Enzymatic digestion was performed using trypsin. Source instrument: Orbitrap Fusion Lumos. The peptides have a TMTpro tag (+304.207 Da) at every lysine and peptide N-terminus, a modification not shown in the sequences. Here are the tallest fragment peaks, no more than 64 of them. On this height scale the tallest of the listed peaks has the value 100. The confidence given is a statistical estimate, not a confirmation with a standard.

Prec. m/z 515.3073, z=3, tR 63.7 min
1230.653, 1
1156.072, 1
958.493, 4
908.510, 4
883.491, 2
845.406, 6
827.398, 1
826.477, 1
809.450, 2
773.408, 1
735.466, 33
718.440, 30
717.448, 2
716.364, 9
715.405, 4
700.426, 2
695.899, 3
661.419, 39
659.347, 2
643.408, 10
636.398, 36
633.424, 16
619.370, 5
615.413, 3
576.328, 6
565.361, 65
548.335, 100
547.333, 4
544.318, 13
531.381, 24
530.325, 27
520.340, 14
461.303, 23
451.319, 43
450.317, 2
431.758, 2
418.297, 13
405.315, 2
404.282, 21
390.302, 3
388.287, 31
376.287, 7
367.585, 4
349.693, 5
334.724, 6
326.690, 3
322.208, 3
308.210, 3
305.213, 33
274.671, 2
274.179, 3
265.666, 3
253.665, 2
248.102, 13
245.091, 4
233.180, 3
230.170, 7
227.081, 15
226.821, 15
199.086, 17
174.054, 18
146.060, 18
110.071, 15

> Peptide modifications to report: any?
Yes, oxidation to kynurenine on W6.

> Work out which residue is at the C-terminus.
Lysine, symbol K.

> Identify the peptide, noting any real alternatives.
VGSLGW(kyn)ANK - high, 90%

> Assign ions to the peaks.
y1 at 451.32; y2 at 565.36; y3 at 636.40; y4 at 826.48; y5 at 883.49; b1 at 404.28; b2 at 461.30; b3 at 548.34; b4 at 661.42; b5 at 718.44; b6 at 908.51; y2-NH3^2+ at 274.67; y3-NH3 at 619.37; y4-NH3 at 809.45; b3-H2O at 530.33; b4-H2O at 643.41; b5-H2O at 700.43; a1 at 376.29; a3 at 520.34; a4 at 633.42; int(GW(kyn)) at 248.10; cleaved tag at 305.21